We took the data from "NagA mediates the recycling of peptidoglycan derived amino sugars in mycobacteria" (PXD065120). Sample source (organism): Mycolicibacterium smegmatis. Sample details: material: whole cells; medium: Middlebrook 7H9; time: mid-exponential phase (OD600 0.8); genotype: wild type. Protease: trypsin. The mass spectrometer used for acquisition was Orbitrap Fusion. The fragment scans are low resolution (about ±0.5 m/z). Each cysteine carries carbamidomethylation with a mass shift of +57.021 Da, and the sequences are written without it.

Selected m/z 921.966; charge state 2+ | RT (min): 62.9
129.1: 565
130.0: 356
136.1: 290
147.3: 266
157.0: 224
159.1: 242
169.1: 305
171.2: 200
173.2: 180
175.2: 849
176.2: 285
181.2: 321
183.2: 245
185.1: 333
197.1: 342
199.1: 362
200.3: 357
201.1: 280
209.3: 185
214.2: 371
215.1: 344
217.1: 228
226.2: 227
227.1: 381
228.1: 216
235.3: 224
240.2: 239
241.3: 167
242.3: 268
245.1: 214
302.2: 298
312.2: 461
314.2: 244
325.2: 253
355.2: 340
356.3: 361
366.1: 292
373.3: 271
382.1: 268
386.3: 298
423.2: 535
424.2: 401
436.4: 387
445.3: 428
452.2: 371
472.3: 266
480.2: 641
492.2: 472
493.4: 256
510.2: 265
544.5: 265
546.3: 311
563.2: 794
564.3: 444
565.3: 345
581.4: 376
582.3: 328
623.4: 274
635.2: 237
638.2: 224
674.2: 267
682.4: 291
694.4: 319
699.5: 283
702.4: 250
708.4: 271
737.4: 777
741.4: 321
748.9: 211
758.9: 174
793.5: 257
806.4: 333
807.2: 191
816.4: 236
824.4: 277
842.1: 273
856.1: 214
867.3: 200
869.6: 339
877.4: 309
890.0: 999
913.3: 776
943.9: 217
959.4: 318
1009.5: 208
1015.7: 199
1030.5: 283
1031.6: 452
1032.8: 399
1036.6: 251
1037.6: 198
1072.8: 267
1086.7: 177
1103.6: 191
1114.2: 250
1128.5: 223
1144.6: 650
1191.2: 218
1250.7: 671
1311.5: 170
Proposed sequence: NLDHIDVDAIPAAHWR (prob. 0.98)
Modified residues: none
Elemental formula: C82H123N25O24
Calculated monoisotopic mass: 1841.9173 Da
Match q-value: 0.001
Protein: Trk system potassium uptake protein TrkA (MSMEG_2769, A0QW13)
Protein's organism: Mycolicibacterium smegmatis
Residues whose order the peaks leave open: N1-H4, D8-I10, P11-W15
Fragment assignments:
- 159.1: immonium W
- 175.2: y(1)+
- 325.2: b(3)-H2O+
- 480.2: b(4)+
- 623.4: y(5)-NH3+
- 708.4: b(6)+
- 737.4: y(6)+
- 913.3: precursor-H2O++
- 1036.6: y(9)+
- 1037.6: y(9)+ isotope
- 1250.7: y(11)+